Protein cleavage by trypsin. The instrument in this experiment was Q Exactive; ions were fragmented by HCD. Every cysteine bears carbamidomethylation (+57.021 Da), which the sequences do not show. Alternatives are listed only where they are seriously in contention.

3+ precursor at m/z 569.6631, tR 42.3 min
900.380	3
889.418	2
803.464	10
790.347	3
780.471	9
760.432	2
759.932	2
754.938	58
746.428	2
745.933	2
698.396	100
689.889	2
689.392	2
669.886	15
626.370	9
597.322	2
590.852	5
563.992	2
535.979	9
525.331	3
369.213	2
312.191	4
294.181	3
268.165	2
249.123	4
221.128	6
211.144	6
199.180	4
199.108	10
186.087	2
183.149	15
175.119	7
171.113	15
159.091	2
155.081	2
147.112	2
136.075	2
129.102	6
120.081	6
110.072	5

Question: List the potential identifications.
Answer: TPLGSAMLRPNPILAR - very strong, 99%

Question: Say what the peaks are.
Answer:
* 171.113 = a2
* 175.119 = y1
* 183.149 = internal PL-CO
* 199.108 = b2
* 211.144 = internal PL
* 268.165 = internal PLG
* 294.181 = b3-H2O
* 312.191 = b3
* 369.213 = b4
* 525.331 = y9++
* 535.979 = y15+++
* 590.852 = y10++
* 626.370 = y11++
* 669.886 = y12++
* 689.392 = y13-H2O++
* 689.889 = y13-NH3++
* 698.396 = y13++
* 745.933 = y14-H2O++
* 746.428 = y14-NH3++
* 754.938 = y14++
* 780.471 = y7
* 803.464 = y15++